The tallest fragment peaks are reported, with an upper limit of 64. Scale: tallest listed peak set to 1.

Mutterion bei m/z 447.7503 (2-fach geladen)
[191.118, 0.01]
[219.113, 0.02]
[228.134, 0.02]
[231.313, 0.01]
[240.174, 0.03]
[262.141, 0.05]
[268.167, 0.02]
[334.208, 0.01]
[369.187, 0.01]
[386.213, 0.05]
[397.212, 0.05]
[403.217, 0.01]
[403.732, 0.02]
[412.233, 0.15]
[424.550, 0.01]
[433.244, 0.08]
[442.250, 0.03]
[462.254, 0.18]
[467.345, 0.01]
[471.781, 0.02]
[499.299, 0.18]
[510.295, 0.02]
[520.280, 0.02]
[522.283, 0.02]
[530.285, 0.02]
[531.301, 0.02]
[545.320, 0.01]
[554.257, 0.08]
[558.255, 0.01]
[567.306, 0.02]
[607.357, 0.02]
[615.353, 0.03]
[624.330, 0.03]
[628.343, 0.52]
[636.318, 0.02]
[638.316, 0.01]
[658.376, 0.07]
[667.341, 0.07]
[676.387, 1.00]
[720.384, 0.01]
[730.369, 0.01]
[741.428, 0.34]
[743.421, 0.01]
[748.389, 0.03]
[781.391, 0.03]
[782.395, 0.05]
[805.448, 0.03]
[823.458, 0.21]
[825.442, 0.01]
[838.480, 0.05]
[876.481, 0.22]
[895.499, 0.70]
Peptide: AFK[+86.0368]SLDK (confidence 0.90)
Modifications: hydroxyisobutyrylation on K3
Monoisotopic mass: 893.4858 Da
Precursor mass error: +0.2 ppm
Bonds covered: 6 of 6
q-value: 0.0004
Matched peaks:
[191.118, 0.01] (a2)
[219.113, 0.02] (b2)
[228.134, 0.02] (n/a)
[231.313, 0.01] (n/a)
[240.174, 0.03] (n/a)
[262.141, 0.05] (y2)
[268.167, 0.02] (n/a)
[334.208, 0.01] (n/a)
[369.187, 0.01] (n/a)
[386.213, 0.05] (n/a)
[397.212, 0.05] (n/a)
[403.217, 0.01] (n/a)
[403.732, 0.02] (n/a)
[412.233, 0.15] (y6^2)
[424.550, 0.01] (n/a)
[433.244, 0.08] (b3)
[442.250, 0.03] (n/a)
[462.254, 0.18] (y4)
[467.345, 0.01] (n/a)
[471.781, 0.02] (n/a)
[499.299, 0.18] (n/a)
[510.295, 0.02] (n/a)
[520.280, 0.02] (b4)
[522.283, 0.02] (n/a)
[530.285, 0.02] (K[+86.0368]SLD internal)
[531.301, 0.02] (n/a)
[545.320, 0.01] (n/a)
[554.257, 0.08] (n/a)
[558.255, 0.01] (n/a)
[567.306, 0.02] (n/a)
[607.357, 0.02] (n/a)
[615.353, 0.03] (b5-18)
[624.330, 0.03] (n/a)
[628.343, 0.52] (n/a)
[636.318, 0.02] (n/a)
[638.316, 0.01] (n/a)
[658.376, 0.07] (y5-18)
[667.341, 0.07] (n/a)
[676.387, 1.00] (y5)
[720.384, 0.01] (n/a)
[730.369, 0.01] (b6-18)
[741.428, 0.34] (n/a)
[743.421, 0.01] (n/a)
[748.389, 0.03] (b6)
[781.391, 0.03] (n/a)
[782.395, 0.05] (n/a)
[805.448, 0.03] (y6-18)
[823.458, 0.21] (y6)
[825.442, 0.01] (n/a)
[838.480, 0.05] (n/a)
[876.481, 0.22] (n/a)
[895.499, 0.70] (n/a)

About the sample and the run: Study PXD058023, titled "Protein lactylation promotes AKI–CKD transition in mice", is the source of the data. The origin of the sample is Mus musculus. Sample conditions: material: kidney. The proteins had been digested by trypsin. Instrument | timsTOF Pro. The software merged each recognised isotope cluster into one peak at charge 1.